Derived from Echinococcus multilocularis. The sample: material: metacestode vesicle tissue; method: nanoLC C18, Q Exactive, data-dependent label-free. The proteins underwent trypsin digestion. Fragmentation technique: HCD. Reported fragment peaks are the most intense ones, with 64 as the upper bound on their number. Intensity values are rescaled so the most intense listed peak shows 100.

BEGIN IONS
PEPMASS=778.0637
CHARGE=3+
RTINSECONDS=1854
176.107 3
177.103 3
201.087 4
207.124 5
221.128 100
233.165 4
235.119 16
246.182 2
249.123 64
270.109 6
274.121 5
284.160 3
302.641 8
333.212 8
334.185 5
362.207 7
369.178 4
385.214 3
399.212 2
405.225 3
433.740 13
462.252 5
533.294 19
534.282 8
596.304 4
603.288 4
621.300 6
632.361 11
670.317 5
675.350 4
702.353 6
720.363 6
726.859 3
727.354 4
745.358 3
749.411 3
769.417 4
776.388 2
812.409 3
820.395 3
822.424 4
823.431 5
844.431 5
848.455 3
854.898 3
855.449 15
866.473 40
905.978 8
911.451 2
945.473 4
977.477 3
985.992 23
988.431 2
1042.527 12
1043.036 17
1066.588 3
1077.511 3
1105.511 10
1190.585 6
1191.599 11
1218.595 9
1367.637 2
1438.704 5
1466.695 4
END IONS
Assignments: 246.182 (y2 +VK), 333.212 (y3 +S), 462.252 (y4 +E), 533.294 (y5 +A), 632.361 (y6 +V), 769.417 (y7 +H), 385.214 (y7++), 866.473 (y8 +P), 433.740 (y8++), 1066.588 (y10 +TV), 749.411 (y13++ +RFQ), 855.449 (y15++ +PD), 905.978 (y16++ +T), 985.992 (y17++ +C[Carbamidomethyl]), 1042.527 (y18++ +I), 249.123 (b2 +TF), 362.207 (b3 +I), 1367.637 (b11), 1466.695 (b12 +V), 848.455 (y8-H2O), 977.477 (y17-NH3++), 221.128 (a2), 1438.704 (a12), 201.087 (int AE), 207.124 (int PH-CO), 235.119 (int PH), 274.121 (int IC[Carbamidomethyl]), 334.185 (int VPH), 405.225 (int PHVA), 621.300 (int PHVAES), 745.358 (int PDRFQT), 1043.036 (y18++ 13C)
Putative peptide: TFIC[Carbamidomethyl]TPDRFQTVPHVAESVK (0.99)
PTMs: carbamidomethylation on C4; Molecular formula: C104H162N28O31S; Monoisotopic mass: 2331.1682 Da; Error: +0.5 ppm; Intensity explained: 74%; Measured neutral mass: 2331.169 Da; Order taken from the database: T1-F2, P6-D7, R8-Q10, V19-K20